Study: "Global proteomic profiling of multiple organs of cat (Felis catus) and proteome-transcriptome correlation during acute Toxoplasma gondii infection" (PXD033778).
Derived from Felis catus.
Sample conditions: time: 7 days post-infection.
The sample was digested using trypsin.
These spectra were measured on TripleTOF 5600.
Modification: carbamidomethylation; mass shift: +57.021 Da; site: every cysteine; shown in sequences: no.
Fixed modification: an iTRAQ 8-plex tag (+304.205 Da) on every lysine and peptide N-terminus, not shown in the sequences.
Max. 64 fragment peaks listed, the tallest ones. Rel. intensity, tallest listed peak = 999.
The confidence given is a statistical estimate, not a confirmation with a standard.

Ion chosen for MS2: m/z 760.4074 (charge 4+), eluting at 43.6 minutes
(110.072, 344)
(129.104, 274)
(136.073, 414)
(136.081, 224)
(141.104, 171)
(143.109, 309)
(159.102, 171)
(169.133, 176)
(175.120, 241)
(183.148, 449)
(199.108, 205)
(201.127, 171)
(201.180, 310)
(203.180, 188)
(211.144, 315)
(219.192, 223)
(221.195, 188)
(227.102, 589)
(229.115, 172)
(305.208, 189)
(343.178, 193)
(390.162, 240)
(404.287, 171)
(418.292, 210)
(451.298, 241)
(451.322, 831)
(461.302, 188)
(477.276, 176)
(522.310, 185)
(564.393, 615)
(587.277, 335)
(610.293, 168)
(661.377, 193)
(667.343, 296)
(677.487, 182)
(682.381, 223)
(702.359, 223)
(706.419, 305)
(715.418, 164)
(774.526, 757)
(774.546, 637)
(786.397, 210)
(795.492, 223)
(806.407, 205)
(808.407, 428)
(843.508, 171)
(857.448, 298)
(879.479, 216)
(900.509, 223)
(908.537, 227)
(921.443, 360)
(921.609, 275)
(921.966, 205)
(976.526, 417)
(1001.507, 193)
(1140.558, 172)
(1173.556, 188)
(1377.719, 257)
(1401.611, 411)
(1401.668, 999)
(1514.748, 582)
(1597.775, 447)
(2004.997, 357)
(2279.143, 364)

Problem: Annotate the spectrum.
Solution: 451.322 y1 +K, 564.393 y2 +L, 677.487 y3 +L, 774.546 y4 +P, 921.609 y5 +F, 461.302 y5²⁺, 1173.556 b7, 587.277 b7²⁺, 1401.668 b9 +LD, 1514.748 b10 +L, 808.407 b11²⁺ +T, 921.443 b13²⁺ +PE, 1597.775 b11-H2O

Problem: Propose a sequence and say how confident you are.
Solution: RFGYDDDLDLTPEYLFPLLK (secure, 99%)

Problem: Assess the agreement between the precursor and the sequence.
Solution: The calculated m/z comes out at 760.4138, for an error of -8.5 ppm.

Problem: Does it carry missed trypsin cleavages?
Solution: 1 skipped, after R1.

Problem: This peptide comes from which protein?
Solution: Mitochondrial Rho GTPase (RHOT1, A0ABI8A565), residues 286 to 305.